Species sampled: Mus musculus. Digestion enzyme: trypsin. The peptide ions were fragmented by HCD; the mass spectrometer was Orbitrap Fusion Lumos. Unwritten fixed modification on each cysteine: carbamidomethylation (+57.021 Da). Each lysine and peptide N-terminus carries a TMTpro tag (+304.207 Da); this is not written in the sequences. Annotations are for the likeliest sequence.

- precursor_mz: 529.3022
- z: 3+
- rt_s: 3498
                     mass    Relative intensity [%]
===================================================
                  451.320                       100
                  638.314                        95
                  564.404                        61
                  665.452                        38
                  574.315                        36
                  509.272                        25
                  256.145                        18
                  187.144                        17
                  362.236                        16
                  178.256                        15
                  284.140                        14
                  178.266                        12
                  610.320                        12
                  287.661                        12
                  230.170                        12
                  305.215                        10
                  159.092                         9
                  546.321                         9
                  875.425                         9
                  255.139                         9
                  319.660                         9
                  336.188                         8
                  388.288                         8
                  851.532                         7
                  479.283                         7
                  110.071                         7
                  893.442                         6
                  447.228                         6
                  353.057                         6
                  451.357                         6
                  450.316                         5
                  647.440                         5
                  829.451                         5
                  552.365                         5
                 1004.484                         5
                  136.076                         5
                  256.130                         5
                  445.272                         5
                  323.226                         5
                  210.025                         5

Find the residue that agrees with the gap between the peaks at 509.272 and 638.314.
The spacing of 129.042 matches glutamate (E), whose residue mass is 129.043.

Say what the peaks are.
y_1 +K 451.320; y_2 +L 564.404; y_3 +T 665.452; y_4 +W 851.532; b_1 +G 362.236; b_2 +M(+15.99) 509.272; b_3 +E 638.314; y_3-H2O 647.440; b_2-CH4SO 445.272; b_3-CH4SO 574.315; b_6-H2O 1004.484; a_3 610.320; int(PW-CO) 256.145; int(PW) 284.140; immonium W 159.092; tag ion 305.215

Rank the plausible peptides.
GM(+15.99)EPWTLK (99%)